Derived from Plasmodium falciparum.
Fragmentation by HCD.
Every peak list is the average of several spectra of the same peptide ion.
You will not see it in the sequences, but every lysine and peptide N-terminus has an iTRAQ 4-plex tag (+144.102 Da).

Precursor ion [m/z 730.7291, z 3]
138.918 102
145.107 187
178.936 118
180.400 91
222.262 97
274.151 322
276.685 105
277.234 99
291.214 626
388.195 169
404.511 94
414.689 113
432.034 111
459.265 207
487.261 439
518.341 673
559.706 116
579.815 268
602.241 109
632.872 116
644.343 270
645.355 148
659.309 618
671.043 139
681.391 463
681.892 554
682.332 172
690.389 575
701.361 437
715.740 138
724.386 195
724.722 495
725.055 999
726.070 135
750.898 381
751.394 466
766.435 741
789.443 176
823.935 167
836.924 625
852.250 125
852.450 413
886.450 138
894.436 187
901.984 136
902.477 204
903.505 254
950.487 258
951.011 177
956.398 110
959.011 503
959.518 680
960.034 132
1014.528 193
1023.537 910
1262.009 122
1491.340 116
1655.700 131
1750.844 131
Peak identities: 291.214 (y1 +K); 518.341 (y3 +NI); 690.389 (y5 +GD); 789.443 (y6 +V); 903.505 (y7 +N); 766.435 (y11²⁺); 823.935 (y12²⁺ +D); 852.450 (y13²⁺ +G); 901.984 (y14²⁺ +V); 959.011 (y15²⁺ +N); 274.151 (b1 +E); 388.195 (b2 +N); 487.261 (b3 +V); 659.309 (b5 +GD); 886.450 (b7 +NI); 579.815 (b8²⁺ +K); 644.343 (b9²⁺ +E); 701.361 (b10²⁺ +N); 750.898 (b11²⁺ +V); 836.924 (b13²⁺ +GD); 950.487 (b15²⁺ +NI); 1014.528 (y8-H2O); 459.265 (a3); 724.722 (prec-H2O³⁺); 725.055 (prec-NH3³⁺); 145.107 (whole tag); 751.394 (b11²⁺ 13C); 902.477 (y14²⁺ 13C); 959.518 (y15²⁺ 13C); 960.034 (y15²⁺ 13C2)
Interpretation: ENVGDNIKENVGDNIK
Confidence in the match: 99%
PTMs: only the fixed ones
Formula: C84[13C]9H156N25[15N]3O32
Monoisotopic mass: 2189.1653 Da
Backbone bonds with an ion: 12 of 15
Order not fixed by the main ion series: N6-I7, G12-D13, N14-I15